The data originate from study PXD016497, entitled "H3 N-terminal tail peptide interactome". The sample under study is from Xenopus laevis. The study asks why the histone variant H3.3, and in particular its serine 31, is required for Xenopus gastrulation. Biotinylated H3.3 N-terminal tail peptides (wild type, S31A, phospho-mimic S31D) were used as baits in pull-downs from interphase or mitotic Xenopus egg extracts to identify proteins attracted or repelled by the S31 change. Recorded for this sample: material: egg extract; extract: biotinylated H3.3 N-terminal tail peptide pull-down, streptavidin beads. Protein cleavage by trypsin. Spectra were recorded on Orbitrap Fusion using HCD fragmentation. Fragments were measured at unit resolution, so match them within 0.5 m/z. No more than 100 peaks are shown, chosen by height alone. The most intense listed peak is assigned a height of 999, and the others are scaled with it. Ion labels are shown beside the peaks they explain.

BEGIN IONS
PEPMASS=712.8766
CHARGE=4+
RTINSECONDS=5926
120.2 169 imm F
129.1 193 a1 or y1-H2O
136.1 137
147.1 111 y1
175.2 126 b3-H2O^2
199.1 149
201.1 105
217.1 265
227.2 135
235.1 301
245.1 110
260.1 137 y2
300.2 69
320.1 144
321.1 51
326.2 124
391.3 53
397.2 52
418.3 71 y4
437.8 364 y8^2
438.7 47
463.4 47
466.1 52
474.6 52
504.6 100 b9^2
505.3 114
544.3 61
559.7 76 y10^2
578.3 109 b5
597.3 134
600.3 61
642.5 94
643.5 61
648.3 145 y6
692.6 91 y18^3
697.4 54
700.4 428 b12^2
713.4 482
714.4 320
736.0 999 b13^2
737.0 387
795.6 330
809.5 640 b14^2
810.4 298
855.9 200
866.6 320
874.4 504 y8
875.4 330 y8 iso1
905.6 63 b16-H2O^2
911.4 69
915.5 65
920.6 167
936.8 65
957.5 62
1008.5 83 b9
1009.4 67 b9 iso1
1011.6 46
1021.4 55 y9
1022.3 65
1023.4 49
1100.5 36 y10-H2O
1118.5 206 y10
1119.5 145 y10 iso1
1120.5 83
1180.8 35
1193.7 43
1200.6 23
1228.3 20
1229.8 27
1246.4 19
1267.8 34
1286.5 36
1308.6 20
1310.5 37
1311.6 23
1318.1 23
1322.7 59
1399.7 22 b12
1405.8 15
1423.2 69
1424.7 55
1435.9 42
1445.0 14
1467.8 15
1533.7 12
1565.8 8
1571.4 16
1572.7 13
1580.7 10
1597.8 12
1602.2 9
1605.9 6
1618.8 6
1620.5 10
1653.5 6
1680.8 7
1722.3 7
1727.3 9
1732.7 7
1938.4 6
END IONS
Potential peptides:
#1 RPIPNPVPHFEDAFLPFPEVMSALK | 0.99
PTMs: none
Chemical formula: C135H202N32O34S
Monoisotopic mass: 2847.4782 Da
Precursor error: -0.3 ppm
Share of listed intensity explained: 46%
Bonds covered: 13 of 24
Protein match: RNA helicase (ddx43.L, A0A8J1KNZ3)
Taxon: Xenopus laevis
Observed mass: 2847.477 Da
Stretches of unproven order: R1-N5, P6-V7, P8-H9, F10-D12, P18-E19, V20-M21, S22-A23